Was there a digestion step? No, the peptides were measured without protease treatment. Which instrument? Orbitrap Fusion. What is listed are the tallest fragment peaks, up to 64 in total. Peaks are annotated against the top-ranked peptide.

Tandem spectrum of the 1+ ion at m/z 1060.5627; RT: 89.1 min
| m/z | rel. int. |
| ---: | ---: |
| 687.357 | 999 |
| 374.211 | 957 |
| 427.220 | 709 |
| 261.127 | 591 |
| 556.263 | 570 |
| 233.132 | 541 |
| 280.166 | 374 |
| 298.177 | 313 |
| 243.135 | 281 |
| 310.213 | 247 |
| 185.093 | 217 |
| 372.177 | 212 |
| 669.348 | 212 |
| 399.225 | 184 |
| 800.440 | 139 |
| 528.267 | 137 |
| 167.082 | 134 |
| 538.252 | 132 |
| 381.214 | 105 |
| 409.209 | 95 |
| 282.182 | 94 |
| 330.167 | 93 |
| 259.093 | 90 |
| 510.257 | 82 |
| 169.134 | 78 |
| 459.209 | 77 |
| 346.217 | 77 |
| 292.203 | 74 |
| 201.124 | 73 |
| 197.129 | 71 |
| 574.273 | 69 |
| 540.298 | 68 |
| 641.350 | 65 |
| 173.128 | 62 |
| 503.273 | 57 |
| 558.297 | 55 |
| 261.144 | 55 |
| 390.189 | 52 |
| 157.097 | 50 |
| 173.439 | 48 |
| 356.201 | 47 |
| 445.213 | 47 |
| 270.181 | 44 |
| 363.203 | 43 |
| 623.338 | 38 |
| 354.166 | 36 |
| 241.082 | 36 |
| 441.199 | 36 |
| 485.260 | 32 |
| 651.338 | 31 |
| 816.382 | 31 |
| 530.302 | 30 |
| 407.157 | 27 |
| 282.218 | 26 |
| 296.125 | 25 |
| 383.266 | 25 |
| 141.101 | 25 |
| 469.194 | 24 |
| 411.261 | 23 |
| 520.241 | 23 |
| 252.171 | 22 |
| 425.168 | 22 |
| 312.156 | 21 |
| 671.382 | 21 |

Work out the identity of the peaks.
int PS-CO = 157.097, int PS-H2O = 167.082, int SL-CO = 173.128, int PS = 185.093, b2-CH4SO = 197.129, int SL = 201.124, a2 = 233.132, int EE-H2O = 241.082, y2-H2O = 243.135, int EE = 259.093, b2 = 261.127, y2 = 261.144, int IPS-H2O = 280.166, int IPS = 298.177, b3-CH4SO = 310.213, int SLE-H2O = 312.156, int SLE = 330.167, a3 = 346.217, y3-H2O = 372.177, b3 = 374.211, y3 = 390.189, int IIPS = 411.261, int PSLE = 427.220, int SLEE = 459.209, y4-H2O = 485.260, y4 = 503.273, a5 = 530.302, int PSLEE = 556.263, b5 = 558.297, y6-H2O = 669.348, b6 = 671.382, y6 = 687.357, y7 = 800.440

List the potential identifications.
1. M(ox)IIPSLEEL - 99%

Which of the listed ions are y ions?
y2, y3, y4, y6 and y7.